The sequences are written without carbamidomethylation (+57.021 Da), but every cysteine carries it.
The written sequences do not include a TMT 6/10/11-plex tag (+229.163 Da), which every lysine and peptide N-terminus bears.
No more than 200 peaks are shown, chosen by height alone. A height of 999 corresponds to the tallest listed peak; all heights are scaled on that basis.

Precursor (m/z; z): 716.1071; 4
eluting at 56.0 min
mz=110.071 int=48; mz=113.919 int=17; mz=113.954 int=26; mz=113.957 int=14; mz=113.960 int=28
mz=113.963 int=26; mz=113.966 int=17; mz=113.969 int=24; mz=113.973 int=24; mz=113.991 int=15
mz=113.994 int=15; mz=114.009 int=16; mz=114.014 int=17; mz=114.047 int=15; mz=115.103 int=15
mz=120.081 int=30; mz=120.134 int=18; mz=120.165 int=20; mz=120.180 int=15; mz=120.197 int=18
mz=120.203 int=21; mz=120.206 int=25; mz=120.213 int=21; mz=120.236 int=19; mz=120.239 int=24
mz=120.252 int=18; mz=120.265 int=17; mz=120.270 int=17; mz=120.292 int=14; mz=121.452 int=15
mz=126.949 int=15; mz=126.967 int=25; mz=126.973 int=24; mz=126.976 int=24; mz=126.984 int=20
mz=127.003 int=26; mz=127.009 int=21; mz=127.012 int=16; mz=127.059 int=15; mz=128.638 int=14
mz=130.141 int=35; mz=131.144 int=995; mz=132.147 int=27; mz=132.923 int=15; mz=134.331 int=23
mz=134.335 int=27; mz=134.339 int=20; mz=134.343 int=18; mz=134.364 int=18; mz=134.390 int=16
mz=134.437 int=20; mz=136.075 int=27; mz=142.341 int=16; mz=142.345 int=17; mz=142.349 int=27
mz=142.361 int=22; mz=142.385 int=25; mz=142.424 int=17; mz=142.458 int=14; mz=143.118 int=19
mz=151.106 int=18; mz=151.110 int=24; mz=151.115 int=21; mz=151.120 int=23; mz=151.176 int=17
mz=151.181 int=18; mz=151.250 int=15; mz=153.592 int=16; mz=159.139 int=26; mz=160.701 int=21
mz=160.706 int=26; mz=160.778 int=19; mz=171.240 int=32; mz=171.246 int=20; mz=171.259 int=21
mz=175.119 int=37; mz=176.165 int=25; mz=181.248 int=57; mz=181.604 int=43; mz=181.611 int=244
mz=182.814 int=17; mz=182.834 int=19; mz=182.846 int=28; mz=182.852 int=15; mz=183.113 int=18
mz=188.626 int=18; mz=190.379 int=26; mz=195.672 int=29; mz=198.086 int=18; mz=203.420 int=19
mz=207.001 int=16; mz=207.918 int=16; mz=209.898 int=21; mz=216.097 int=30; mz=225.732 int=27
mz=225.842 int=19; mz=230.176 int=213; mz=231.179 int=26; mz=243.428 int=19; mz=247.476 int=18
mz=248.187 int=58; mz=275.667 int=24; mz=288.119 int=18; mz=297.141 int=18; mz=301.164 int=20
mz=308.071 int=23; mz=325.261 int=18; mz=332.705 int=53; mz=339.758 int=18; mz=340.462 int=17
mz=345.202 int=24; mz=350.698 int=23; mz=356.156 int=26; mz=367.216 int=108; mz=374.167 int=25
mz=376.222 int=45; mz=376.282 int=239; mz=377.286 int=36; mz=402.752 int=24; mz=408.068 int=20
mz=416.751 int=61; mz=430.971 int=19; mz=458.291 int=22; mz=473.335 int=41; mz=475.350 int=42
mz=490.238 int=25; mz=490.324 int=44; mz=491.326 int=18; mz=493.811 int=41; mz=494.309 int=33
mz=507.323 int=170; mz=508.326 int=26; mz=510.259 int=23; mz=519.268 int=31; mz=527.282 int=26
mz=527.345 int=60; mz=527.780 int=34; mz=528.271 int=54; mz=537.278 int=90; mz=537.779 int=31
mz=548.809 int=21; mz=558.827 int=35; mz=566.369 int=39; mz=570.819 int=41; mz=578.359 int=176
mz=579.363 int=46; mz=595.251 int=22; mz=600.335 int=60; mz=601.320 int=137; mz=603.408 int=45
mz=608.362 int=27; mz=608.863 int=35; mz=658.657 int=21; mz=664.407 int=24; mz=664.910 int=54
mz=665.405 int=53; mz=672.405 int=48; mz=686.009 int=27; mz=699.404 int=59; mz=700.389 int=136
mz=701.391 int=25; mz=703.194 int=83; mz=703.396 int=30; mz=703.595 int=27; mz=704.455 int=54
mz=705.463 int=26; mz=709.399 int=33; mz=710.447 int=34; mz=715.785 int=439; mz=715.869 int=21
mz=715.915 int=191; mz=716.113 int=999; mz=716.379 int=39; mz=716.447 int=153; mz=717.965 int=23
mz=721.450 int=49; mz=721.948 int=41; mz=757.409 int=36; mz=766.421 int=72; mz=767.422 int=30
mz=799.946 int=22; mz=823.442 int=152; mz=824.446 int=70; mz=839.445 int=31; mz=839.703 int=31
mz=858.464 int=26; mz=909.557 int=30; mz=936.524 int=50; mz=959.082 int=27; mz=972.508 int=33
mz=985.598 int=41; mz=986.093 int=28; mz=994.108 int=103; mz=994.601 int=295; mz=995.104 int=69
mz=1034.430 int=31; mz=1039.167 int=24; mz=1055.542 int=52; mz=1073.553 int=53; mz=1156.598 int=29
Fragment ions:
mz,ion
130.141,tag reporter
131.144,tag reporter
132.147,tag reporter isotope
345.202,b(1)
376.282,y(1)
377.286,y(1) isotope
507.323,y(2)
508.326,y(2) isotope
578.359,y(3)
579.363,y(3) isotope
601.320,b(4)
700.389,b(5)
701.391,b(5) isotope
709.399,y(4)
757.409,b(6)
766.421,y(5)
767.422,y(5) isotope
823.442,y(6)
824.446,y(6) isotope
858.464,b(7)
936.524,y(7)
972.508,b(8)
1055.542,b(9)-H2O
1073.553,b(9)
First choice: N(+0.98)GQAVGTNTIGSSEACM(+15.99)LGGMAMK with an M+1 precursor
Confidence: 0.90
Modifications: deamidation on N1 and oxidation on M17; Monoisotopic mass: 2859.3641 Da; Precursor neutral mass: 2860.399 Da (M+1 peak)

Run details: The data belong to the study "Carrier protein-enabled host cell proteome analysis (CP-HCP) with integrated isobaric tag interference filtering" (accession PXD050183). Organism of origin: Escherichia coli. Recorded for this sample: strain: DH5-alpha; material: cell lysate digest; medium: LB broth. Cleavage enzyme: trypsin. The peptide ions were fragmented by HCD; the mass spectrometer was Orbitrap Fusion.